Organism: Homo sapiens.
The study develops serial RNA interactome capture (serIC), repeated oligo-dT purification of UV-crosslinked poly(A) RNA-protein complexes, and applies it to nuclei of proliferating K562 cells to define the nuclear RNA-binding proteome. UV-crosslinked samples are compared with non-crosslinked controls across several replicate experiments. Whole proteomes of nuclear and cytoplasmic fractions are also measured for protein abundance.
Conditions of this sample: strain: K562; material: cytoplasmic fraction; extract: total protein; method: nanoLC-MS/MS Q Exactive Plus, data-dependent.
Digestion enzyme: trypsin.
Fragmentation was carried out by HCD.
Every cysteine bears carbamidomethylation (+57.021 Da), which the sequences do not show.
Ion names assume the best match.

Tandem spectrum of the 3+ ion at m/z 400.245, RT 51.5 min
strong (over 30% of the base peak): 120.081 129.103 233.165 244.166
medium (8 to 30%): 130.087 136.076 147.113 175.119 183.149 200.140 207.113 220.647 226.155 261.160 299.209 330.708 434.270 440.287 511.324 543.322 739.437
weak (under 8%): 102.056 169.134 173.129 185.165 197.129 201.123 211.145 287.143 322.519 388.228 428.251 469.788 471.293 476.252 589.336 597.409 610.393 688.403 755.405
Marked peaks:
mz,ion
147.113,y(1)
244.166,y(2)
440.287,y(4)
220.647,y(4)²⁺
511.324,y(5)
610.393,y(6)
739.437,y(7)
434.270,y(8)²⁺
469.788,y(9)²⁺
543.322,y(10)²⁺
261.160,b(2)
589.336,b(5)
688.403,b(6)
129.103,y(1)-H2O
130.087,y(1)-NH3
226.155,y(2)-H2O
233.165,a(2)
169.134,internal PV-CO
197.129,internal PV
200.140,internal AK
428.251,internal AKEV
476.252,internal FAKE
102.056,imm. E
120.081,imm. F
Candidates:
1. LFAKEVAPVPK	0.99
Chemical formula: C58H95N13O14
Calculated monoisotopic mass: 1197.7121 Da
Taxon: Homo sapiens
Neutral mass: 1197.713 Da
Order not fixed by the main ion series: P8-V9